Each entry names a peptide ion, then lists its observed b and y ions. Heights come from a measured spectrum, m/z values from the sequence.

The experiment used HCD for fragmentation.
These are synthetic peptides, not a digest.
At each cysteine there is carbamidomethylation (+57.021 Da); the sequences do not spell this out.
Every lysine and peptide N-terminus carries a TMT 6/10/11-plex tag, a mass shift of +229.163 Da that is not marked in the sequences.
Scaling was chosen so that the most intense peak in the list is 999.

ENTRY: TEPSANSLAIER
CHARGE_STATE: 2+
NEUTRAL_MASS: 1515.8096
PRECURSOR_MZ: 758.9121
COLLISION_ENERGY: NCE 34
mz=175.119, h=779, ion=y1
mz=304.162, h=80, ion=y2
mz=331.218, h=440, ion=b1
mz=417.246, h=50, ion=y3
mz=460.260, h=999, ion=b2
mz=488.283, h=70, ion=y4
mz=529.285, h=30, ion=y10(2+)
mz=557.313, h=20, ion=b3
mz=601.367, h=40, ion=y5
mz=644.345, h=90, ion=b4
mz=688.399, h=80, ion=y6
mz=715.382, h=130, ion=b5
mz=802.442, h=60, ion=y7
mz=829.425, h=120, ion=b6
mz=873.479, h=50, ion=y8
mz=916.457, h=230, ion=b7
mz=960.511, h=60, ion=y9
mz=1029.541, h=120, ion=b8
mz=1057.564, h=899, ion=y10
mz=1100.578, h=220, ion=b9
mz=1186.606, h=130, ion=y11
mz=1213.663, h=50, ion=b10
mz=1342.705, h=110, ion=b11
//

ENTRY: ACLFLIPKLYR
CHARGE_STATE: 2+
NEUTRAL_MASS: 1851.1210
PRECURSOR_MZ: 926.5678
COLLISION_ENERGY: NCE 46
mz=175.119, h=430, ion=y1
mz=301.207, h=679, ion=b1
mz=338.182, h=80, ion=y2
mz=451.266, h=60, ion=y3
mz=461.238, h=999, ion=b2
mz=574.322, h=739, ion=b3
mz=721.390, h=919, ion=b4
mz=834.474, h=549, ion=b5
mz=905.577, h=390, ion=y5
mz=947.559, h=150, ion=b6
mz=1018.661, h=100, ion=y6
mz=1131.745, h=110, ion=y7
mz=1278.814, h=70, ion=y8
mz=1551.928, h=50, ion=y10
//

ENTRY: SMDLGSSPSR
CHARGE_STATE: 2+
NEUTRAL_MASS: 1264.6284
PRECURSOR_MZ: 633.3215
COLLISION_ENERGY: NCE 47
mz=175.119, h=519, ion=y1
mz=262.151, h=30, ion=y2
mz=317.202, h=270, ion=b1
mz=359.204, h=200, ion=y3
mz=446.236, h=70, ion=y4
mz=448.243, h=120, ion=b2
mz=533.268, h=40, ion=y5
mz=563.270, h=999, ion=b3
mz=590.289, h=100, ion=y6
mz=676.354, h=160, ion=b4
mz=703.373, h=420, ion=y7
mz=733.375, h=250, ion=b5
mz=818.400, h=30, ion=y8
mz=820.407, h=120, ion=b6
mz=907.439, h=70, ion=b7
mz=949.441, h=30, ion=y9
mz=1091.524, h=50, ion=b9
//

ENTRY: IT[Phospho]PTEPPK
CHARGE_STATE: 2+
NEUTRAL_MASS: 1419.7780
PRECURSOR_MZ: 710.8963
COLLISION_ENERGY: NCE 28
mz=343.254, h=220, ion=b1
mz=376.276, h=140, ion=y1
mz=473.328, h=60, ion=y2
mz=524.268, h=739, ion=b2
mz=570.381, h=909, ion=y3
mz=699.424, h=70, ion=y4
mz=722.369, h=10, ion=b4
mz=800.472, h=20, ion=y5
mz=851.411, h=180, ion=b5
mz=897.524, h=999, ion=y6
//

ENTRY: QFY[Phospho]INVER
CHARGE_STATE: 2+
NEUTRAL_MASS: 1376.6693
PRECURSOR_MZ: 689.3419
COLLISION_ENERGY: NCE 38
mz=175.119, h=999, ion=y1
mz=304.162, h=210, ion=y2
mz=358.229, h=490, ion=b1
mz=403.230, h=90, ion=y3
mz=505.297, h=380, ion=b2
mz=517.273, h=90, ion=y4
mz=630.357, h=50, ion=y5
mz=748.327, h=340, ion=b3
mz=861.411, h=160, ion=b4
mz=873.387, h=60, ion=y6
mz=975.454, h=370, ion=b5
mz=1020.455, h=170, ion=y7
mz=1074.522, h=50, ion=b6
mz=1203.565, h=160, ion=b7
//

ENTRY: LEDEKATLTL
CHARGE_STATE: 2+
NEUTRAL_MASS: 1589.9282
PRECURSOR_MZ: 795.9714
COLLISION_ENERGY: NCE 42
mz=132.102, h=20, ion=y1
mz=233.150, h=100, ion=y2
mz=343.254, h=380, ion=b1
mz=472.297, h=320, ion=b2
mz=537.316, h=300, ion=b5(2+)
mz=572.834, h=370, ion=b6(2+)
mz=587.324, h=999, ion=b3
mz=623.358, h=589, ion=b7(2+)
mz=679.900, h=190, ion=b8(2+)
mz=716.366, h=270, ion=b4
mz=730.424, h=80, ion=b9(2+)
mz=875.576, h=60, ion=y6
mz=1004.619, h=110, ion=y7
mz=1119.646, h=40, ion=y8
mz=1248.688, h=70, ion=y9
//

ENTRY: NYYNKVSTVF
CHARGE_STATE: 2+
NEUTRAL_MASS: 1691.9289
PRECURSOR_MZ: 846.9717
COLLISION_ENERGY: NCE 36
mz=265.155, h=60, ion=y2
mz=344.213, h=739, ion=b1
mz=507.276, h=549, ion=b2
mz=512.305, h=120, ion=y7(2+)
mz=571.324, h=849, ion=b5(2+)
mz=620.858, h=579, ion=b6(2+)
mz=664.374, h=999, ion=b7(2+)
mz=670.340, h=410, ion=b3
mz=714.898, h=659, ion=b8(2+)
mz=764.432, h=250, ion=b9(2+)
mz=784.383, h=529, ion=b4
mz=909.561, h=170, ion=y6
mz=1023.604, h=170, ion=y7
mz=1141.641, h=130, ion=b5
mz=1186.667, h=180, ion=y8
mz=1349.730, h=150, ion=y9
//

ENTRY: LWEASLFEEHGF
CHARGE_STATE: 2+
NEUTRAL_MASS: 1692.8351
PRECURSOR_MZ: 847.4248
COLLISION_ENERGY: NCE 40
mz=166.086, h=40, ion=y1
mz=223.108, h=40, ion=y2
mz=343.254, h=889, ion=b1
mz=360.167, h=490, ion=y3
mz=489.209, h=50, ion=y4
mz=618.252, h=20, ion=y5
mz=658.376, h=679, ion=b3
mz=729.413, h=529, ion=b4
mz=765.320, h=20, ion=y6
mz=816.445, h=999, ion=b5
mz=929.529, h=500, ion=b6
mz=1076.598, h=220, ion=b7
mz=1205.640, h=200, ion=b8
mz=1334.683, h=80, ion=b9
//

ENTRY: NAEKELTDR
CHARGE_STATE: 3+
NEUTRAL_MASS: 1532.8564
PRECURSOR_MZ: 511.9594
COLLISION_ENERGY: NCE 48
mz=175.119, h=999, ion=y1
mz=290.146, h=60, ion=y2
mz=344.213, h=200, ion=b1
mz=391.194, h=50, ion=y3
mz=415.250, h=170, ion=b2
mz=451.279, h=190, ion=b4(2+)
mz=495.793, h=30, ion=y6(2+)
mz=504.278, h=130, ion=y4
mz=515.800, h=250, ion=b5(2+)
mz=544.293, h=150, ion=b3
mz=560.314, h=20, ion=y7(2+)
mz=572.342, h=40, ion=b6(2+)
mz=595.833, h=30, ion=y8(2+)
mz=633.320, h=40, ion=y5
mz=680.380, h=70, ion=b8(2+)
//